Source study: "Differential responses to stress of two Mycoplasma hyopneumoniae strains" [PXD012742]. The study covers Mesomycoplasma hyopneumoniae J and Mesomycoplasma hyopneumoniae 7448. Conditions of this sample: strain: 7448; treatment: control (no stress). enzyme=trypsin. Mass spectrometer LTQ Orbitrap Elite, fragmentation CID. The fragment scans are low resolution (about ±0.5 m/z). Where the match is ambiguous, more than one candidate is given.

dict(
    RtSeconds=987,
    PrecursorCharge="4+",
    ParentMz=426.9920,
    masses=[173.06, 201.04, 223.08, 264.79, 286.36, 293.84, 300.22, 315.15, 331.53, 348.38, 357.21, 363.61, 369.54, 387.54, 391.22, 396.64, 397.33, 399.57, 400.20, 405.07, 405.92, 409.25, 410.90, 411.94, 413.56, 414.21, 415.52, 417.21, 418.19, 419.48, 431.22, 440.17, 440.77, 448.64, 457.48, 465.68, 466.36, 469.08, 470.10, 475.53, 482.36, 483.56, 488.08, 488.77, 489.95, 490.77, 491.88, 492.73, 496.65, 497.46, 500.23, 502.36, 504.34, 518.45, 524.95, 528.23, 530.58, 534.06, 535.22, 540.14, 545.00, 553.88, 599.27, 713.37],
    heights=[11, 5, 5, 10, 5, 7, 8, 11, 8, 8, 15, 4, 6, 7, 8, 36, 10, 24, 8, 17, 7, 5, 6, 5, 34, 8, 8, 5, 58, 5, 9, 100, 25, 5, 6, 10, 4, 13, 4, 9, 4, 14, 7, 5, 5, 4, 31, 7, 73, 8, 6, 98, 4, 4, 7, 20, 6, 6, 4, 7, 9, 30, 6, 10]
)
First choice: SIRLENLSYTPGARK, 0.99
Modifications: none; Calculated monoisotopic mass: 1703.9319 Da; Error: +4.1 ppm; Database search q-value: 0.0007; Protein: Large ribosomal subunit protein uL15 (rplO, Q4AAF8); Protein positions: 2-16; Protein's organism: Mesomycoplasma hyopneumoniae; Measured neutral mass: 1703.939 Da
Fragment assignments: 173.06 a2+ | 201.04 b2+ | 264.79 y5++ or y7+++ | 315.15 y6++ | 396.64 y7++ | 413.56 b7++ | 431.22 y4+ | 440.17 y8++ | 496.65 y9++ | 502.36 y13+++ | 528.23 y5+ | 545.00 y10-H2O++ | 553.88 y10++ | 599.27 b5+ | 713.37 b6+